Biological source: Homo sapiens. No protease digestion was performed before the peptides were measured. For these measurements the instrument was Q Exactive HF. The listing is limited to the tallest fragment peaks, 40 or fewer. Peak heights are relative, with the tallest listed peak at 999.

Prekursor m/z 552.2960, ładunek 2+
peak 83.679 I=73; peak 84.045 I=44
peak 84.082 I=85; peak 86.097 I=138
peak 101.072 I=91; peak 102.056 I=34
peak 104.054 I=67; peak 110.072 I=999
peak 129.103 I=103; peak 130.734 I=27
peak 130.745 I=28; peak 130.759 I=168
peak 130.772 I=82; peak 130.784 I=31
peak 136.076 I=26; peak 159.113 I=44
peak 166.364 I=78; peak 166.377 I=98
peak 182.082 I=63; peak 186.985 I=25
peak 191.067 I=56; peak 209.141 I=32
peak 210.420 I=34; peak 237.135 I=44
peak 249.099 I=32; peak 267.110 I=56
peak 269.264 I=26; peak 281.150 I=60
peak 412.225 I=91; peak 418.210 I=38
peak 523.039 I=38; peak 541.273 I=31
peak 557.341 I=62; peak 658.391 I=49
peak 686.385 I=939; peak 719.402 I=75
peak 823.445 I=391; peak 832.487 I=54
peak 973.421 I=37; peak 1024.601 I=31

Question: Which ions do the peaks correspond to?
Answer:
- E-H2O immonium, 84.045
- L/I immonium, 86.097
- E immonium, 102.056
- H immonium, 110.072
- Y immonium, 136.076
- y1, 182.082
- internal HV-CO, 209.141
- internal HV, 237.135
- internal EH-H2O, 249.099
- internal EH, 267.110
- y2, 281.150
- b7++, 412.225
- y3, 418.210
- b5, 557.341
- a6, 658.391
- b6, 686.385
- b7, 823.445

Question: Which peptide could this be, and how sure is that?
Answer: RSTLVEHVY - 0.99